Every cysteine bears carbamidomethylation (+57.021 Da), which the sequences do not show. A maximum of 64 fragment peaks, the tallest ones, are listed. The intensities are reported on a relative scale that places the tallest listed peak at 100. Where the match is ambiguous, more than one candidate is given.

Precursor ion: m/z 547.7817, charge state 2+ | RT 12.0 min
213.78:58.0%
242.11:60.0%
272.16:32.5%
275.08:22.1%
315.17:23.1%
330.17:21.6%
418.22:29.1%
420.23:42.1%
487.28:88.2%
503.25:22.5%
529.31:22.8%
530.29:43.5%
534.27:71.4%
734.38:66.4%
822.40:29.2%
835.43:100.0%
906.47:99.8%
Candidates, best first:
- TSATK(+72.02)NCLK (prob. 90%)
Modified residues: lactylation on K5; Error: +4.6 ppm; Share of listed intensity explained: 62%; Backbone bonds with an ion: 5 of 8; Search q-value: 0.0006; Protein: Thymocyte nuclear protein 1 (THYN1, Q9P016); Organism: Homo sapiens; Neutral mass: 1093.549 Da
Assignments: y6 = 835.43; y7 = 906.47; y4 = 534.27; y5 = 734.38; b3-18 = 242.11; y3 = 420.23; y6^2 = 418.22; internal-K(+72.02)N = 315.17; internal-NC = 275.08

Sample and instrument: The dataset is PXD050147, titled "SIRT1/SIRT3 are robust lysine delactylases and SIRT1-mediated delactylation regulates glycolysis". The origin of the sample is Homo sapiens. The sample: strain: HepG2; material: cells; health: hepatoblastoma; genotype: SIRT1 knockout; extract: lysine lactylation peptide enrichment (pan anti-Kla). The proteins were cleaved with trypsin. Which instrument and fragmentation? Q Exactive HF and HCD.